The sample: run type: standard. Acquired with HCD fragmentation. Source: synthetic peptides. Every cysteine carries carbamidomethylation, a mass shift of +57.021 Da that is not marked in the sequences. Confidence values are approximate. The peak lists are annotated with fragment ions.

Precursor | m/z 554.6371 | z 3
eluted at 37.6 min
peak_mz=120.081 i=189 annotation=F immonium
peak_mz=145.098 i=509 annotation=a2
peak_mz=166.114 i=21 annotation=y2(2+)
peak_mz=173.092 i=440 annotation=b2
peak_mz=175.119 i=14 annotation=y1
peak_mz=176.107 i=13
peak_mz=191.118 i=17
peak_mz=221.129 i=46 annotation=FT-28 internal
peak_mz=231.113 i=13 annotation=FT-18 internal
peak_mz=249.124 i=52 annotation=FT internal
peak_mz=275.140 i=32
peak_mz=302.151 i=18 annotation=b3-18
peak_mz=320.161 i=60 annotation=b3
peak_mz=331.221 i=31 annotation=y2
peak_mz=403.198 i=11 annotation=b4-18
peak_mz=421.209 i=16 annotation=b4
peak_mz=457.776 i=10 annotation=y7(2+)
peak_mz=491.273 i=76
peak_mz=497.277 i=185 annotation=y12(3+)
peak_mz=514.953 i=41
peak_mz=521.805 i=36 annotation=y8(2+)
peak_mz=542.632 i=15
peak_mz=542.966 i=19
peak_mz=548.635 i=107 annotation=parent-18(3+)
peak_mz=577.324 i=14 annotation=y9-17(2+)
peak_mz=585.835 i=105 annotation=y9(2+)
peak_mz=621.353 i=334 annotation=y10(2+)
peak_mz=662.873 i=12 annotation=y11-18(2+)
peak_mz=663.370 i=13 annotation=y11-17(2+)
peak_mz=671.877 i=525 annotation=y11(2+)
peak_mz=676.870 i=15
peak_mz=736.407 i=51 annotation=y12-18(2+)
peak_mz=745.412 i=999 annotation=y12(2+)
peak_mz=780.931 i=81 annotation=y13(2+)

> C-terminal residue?
Arginine, i.e. R.

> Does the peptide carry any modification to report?
No reportable modification.

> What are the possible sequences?
* TAFTAQQVLELERR [confident, 99%]